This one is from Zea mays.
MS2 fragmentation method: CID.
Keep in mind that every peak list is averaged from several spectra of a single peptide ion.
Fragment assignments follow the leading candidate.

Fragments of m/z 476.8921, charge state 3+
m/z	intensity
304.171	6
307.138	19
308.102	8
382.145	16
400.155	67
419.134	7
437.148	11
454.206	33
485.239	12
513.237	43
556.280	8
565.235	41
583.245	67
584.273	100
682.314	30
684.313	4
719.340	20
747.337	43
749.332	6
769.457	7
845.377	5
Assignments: y(2) +C(+57.02)K at 307.138, y(3) +F at 454.206, y(4) +E at 583.245, y(5) +V at 682.314, y(6) +Y at 845.377, b(3) +DFH at 400.155, b(4) +I at 513.237, b(5) +A at 584.273, b(6) +Y at 747.337, y(4)-H2O at 565.235, b(3)-H2O at 382.145, a(4) at 485.239, a(5) at 556.280, a(6) at 719.340, FC(+57.02) internal at 308.102, EFC(+57.02)-H2O internal at 419.134, EFC(+57.02) internal at 437.148
Best candidate: DFHIAYVEFC(+57.02)K [99%]
PTMs: carbamidomethylation on C10
Molecular formula: C67H93N15O18S
Intensity explained: 96%
Order not shown by the fragments: D1-H3, C10-K11